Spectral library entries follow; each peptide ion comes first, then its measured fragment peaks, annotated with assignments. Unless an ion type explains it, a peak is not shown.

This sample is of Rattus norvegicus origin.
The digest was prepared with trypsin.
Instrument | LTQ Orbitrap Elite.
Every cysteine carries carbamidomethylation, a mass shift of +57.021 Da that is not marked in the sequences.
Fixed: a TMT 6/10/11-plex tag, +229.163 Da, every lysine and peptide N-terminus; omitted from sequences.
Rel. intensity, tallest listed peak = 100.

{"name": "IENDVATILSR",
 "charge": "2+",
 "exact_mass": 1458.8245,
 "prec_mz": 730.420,
 "ms2": [[112.087, 9, "immonium R-NH3"], [158.092, 10, "y1-NH3"], [175.119, 52, "y1"], [230.170, 100, "whole tag"], [245.125, 11, "y2-NH3"], [315.259, 20, "a1"], [343.254, 30, "b1"], [358.210, 8, "y3-NH3"], [375.238, 9, "y3"], [472.299, 12, "b2"], [586.345, 8, "b3"], [660.413, 11, "y6"], [701.366, 49, "b4"], [721.414, 19, "precursor-H2O^2"], [721.910, 20, "precursor-NH3^2"], [759.471, 38, "y7"], [800.448, 9, "b5"], [871.475, 18, "b6"], [954.512, 23, "b7-H2O"], [972.522, 22, "b7"], [988.560, 12, "y9"], [1117.585, 29, "y10"]]}
Match confidence: 99%

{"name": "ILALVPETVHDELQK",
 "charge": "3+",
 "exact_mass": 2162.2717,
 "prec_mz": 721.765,
 "ms2": [[101.071, 19, "immonium Q"], [110.071, 65, "immonium H"], [230.170, 90, "whole tag"], [310.141, 12, "internal PET-H2O"], [315.260, 20, "a1"], [328.152, 20, "internal PET"], [343.256, 33, "b1"], [376.276, 59, "y1"], [456.341, 26, "b2"], [499.781, 26, "y6^2"], [504.339, 33, "y2"], [527.376, 39, "b3"], [617.425, 16, "y3"], [640.459, 65, "b4"], [709.421, 24, "b11^2"], [739.528, 100, "b5"], [746.469, 25, "y4"], [861.502, 29, "y5"]]}
Match confidence: 99%